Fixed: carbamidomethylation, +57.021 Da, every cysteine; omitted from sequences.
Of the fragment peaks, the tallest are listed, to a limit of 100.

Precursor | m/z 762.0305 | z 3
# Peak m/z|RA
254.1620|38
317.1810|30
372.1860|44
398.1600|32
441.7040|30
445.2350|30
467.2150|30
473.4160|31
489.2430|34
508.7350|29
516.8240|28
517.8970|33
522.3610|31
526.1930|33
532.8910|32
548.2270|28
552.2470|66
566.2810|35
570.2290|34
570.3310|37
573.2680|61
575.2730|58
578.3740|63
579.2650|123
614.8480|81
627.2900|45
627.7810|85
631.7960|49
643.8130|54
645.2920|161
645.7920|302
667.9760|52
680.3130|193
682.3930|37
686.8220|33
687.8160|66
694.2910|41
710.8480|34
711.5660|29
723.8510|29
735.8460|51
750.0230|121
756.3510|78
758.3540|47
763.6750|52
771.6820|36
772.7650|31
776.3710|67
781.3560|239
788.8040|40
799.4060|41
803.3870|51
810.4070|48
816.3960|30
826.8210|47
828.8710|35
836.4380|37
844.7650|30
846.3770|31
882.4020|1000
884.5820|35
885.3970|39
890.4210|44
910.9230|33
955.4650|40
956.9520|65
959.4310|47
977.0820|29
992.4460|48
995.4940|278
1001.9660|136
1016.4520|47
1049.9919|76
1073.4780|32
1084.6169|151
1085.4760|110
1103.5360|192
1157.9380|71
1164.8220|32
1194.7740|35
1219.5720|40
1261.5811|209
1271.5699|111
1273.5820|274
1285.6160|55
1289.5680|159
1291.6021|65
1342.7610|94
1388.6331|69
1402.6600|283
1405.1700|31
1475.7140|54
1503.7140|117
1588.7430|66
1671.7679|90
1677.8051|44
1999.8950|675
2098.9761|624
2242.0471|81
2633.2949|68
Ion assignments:
- 579.2650: y(5)
- 680.3130: y(6)
- 781.3560: y(7)
- 882.4020: y(8)
- 441.7040: y(8)^2
- 995.4940: y(9)
- 956.9520: y(17)^2
- 1999.8950: y(18)
- 2098.9761: y(19)
- 1049.9919: y(19)^2
- 372.1860: b(4)
- 573.2680: b(6)
- 816.3960: b(8)
- 1016.4520: b(10)
- 508.7350: b(10)^2
- 552.2470: b(11)^2
- 1289.5680: b(12)
- 645.2920: b(12)^2
- 1402.6600: b(13)
- 1503.7140: b(14)
- 910.9230: b(17)^2
- 317.1810: y(3)-H2O
- 489.2430: y(9)-H2O^2
- 1085.4760: b(11)-H2O
- 1271.5699: b(12)-H2O
- 1261.5811: a(12)
- 1475.7140: a(14)
- 756.3510: precursor-NH3^3
Peptide: NAVSNSDKAESWITTTDETSK
Estimated probability: 99%
PTMs: none
Formula: C94H150N26O40
Monoisotopic mass: 2283.0503 Da
Matched intensity: 54%
Bonds covered: 13 of 20
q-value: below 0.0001
Taxon: Flavobacterium johnsoniae
Observed mass: 2283.070 Da
Stretches of unproven order: N1-A2, N5-S6, D7-K8, A9-E10, E18-K21

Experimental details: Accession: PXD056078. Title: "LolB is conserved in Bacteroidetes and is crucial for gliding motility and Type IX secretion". Material from Flavobacterium johnsoniae was analysed. The sample was digested using trypsin. Note that the instrument was timsTOF Pro.